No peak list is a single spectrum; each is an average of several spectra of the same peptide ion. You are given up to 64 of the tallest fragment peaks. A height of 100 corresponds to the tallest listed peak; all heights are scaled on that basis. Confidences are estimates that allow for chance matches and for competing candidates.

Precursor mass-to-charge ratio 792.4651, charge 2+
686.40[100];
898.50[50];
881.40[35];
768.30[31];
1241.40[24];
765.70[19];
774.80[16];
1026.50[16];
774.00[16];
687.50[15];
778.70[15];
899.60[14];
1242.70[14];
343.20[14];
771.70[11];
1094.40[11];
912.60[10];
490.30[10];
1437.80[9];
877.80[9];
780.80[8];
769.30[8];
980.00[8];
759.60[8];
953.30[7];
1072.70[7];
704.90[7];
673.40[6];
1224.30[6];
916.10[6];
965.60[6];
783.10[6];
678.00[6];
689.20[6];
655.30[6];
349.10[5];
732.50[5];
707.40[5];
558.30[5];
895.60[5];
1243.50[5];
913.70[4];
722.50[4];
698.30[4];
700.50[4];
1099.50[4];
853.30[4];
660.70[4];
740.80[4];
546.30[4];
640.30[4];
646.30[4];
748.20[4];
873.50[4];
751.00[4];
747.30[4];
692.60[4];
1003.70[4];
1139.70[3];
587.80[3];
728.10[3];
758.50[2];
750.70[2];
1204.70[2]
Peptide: AMELLNLIPVFPVK
Confidence: 0.99
Elemental formula: C76H126N16O18S | Monoisotopic mass: 1582.9157 Da | Bond coverage: 7 of 13 | Protein match: Uncharacterized GTP-binding protein C428.15 (SPBC428.15, O94362) | Position in protein: 325-338 | Protein's organism: Schizosaccharomyces pombe | Stretches of unproven order: A1-L4, P9-V10, P12-V13
Fragment ions:
| m/z | ion |
|---|---|
| 343.20 | y_3 |
| 490.30 | y_4 |
| 558.30 | b_5 |
| 655.30 | b_6-NH3 |
| 686.40 | y_6 |
| 687.50 | y_6+i |
| 768.30 | b_7-NH3 |
| 769.30 | b_7-NH3+i |
| 881.40 | b_8-NH3 |
| 895.60 | y_8-NH3 |
| 898.50 | b_8 |
| 899.60 | b_8+i |
| 912.60 | y_8 |
| 913.70 | y_8+i |
| 1026.50 | y_9 |
| 1139.70 | y_10 |
| 1437.80 | b_13 |

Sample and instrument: Sample organism: Schizosaccharomyces pombe. Peptide fragmentation: CID. Fragments were measured at unit resolution, so match them within 0.5 m/z.